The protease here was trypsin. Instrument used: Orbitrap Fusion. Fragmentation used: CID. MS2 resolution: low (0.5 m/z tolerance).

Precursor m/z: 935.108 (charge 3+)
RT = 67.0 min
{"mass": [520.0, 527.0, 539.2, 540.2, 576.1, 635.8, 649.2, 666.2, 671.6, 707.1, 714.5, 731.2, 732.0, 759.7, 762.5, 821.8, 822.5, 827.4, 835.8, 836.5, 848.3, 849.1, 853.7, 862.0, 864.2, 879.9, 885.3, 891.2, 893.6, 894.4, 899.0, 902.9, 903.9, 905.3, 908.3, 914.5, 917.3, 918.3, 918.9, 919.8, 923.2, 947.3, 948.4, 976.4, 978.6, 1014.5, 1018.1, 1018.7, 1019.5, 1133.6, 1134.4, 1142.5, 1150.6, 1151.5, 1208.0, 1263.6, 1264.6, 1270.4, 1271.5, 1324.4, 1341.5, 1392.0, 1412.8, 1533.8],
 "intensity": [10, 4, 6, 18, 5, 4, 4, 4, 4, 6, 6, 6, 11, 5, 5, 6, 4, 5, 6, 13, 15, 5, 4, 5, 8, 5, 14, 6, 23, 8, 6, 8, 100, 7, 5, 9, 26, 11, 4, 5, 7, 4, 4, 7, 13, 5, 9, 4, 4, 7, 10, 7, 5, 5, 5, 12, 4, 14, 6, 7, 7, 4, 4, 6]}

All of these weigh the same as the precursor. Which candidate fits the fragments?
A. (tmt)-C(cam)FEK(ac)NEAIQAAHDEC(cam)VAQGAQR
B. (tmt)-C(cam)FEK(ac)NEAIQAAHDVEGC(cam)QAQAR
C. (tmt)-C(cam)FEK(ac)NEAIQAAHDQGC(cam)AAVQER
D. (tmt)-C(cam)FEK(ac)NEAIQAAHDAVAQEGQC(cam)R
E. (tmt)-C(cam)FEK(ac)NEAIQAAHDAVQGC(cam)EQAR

D fits best. A count of matched b and y ions gives 22 for A, 23 for B, 22 for C, 28 for D and 26 for E.

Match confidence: 99%
Fragment ions: y4 520.0, b6(2+) 540.2, y11(2+) 635.8, y5 649.2, b3 666.2, b10(2+) 732.0, b12(2+) 835.8, y7 848.3, y7 iso1 849.1, b13(2+) 893.6, y8 947.3, b15(2+) 978.6, y9 1018.1, y20(2+) 1134.4, b18(2+) 1142.5, b7 1150.6, b8 1263.6, b8 iso1 1264.6, y11 1270.4, y11 iso1 1271.5, y12 1341.5, b11 1533.8